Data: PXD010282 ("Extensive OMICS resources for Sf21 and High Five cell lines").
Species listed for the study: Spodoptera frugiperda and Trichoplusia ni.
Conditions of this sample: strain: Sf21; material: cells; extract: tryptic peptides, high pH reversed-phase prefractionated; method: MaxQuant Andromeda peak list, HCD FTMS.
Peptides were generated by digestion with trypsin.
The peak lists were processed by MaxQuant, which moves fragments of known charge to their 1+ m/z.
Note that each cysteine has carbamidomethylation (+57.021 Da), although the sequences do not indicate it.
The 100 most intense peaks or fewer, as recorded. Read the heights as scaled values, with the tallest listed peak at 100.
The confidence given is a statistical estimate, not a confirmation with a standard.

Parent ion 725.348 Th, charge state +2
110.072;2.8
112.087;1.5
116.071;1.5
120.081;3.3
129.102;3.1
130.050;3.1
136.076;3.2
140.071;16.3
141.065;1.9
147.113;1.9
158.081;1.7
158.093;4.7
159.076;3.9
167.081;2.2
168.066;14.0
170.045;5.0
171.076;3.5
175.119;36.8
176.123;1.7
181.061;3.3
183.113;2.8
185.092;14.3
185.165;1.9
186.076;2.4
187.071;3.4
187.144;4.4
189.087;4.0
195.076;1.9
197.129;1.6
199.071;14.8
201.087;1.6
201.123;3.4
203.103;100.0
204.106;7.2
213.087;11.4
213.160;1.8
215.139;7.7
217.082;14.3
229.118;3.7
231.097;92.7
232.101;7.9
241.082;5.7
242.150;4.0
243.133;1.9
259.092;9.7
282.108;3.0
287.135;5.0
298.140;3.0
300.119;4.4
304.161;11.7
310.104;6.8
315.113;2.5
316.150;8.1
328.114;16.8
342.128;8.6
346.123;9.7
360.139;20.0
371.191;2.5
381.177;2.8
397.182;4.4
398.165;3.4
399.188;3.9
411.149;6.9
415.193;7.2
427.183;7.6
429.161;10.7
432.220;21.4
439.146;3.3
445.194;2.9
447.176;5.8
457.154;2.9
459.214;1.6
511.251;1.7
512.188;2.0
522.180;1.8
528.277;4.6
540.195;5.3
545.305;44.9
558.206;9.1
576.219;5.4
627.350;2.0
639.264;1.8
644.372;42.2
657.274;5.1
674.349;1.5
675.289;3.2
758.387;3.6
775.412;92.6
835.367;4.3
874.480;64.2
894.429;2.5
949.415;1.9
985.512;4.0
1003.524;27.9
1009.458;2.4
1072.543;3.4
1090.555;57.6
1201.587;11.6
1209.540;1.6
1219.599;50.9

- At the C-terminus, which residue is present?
  Residue: arginine (R).

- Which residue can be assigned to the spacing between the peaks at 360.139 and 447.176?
  The gap equals 87.037 and corresponds to serine (S), which has a residue mass of 87.032.

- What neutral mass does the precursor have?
  1448.681 Da, obtained as 2 × (m/z − 1.00728).

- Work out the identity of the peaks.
  175.119 y1 +R, 304.161 y2 +E, 432.220 y3 +Q, 545.305 y4 +L, 644.372 y5 +V, 775.412 y6 +M, 874.480 y7 +V, 1003.524 y8 +E, 1090.555 y9 +S, 1219.599 y10 +E, 231.097 b2 +TE, 360.139 b3 +E, 447.176 b4 +S, 576.219 b5 +E, 675.289 b6 +V, 158.093 y1-NH3, 287.135 y2-NH3, 415.193 y3-NH3, 528.277 y4-NH3, 627.350 y5-NH3, 758.387 y6-NH3, 985.512 y8-H2O, 1072.543 y9-H2O, 1201.587 y10-H2O, 213.087 b2-H2O, 342.128 b3-H2O, 429.161 b4-H2O, 558.206 b5-H2O, 657.274 b6-H2O, 203.103 a2, 185.165 internal VL-CO, 189.087 internal ES-CO, 199.071 internal ES-H2O, 201.123 internal EV-CO, 213.160 internal VL, 217.082 internal ES, 229.118 internal EV, 241.082 internal EE-H2O, 242.150 internal LQ, 259.092 internal EE, 298.140 internal SEV-H2O, 316.150 internal SEV, 328.114 internal EES-H2O, 346.123 internal EES, 371.191 internal LQE, 445.194 internal ESEV, 112.087 imm(R-NH3), 176.123 y1 iso1, 204.106 a2 iso1, 232.101 b2 iso1

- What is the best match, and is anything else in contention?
  1) TEESEVMVLQER | firm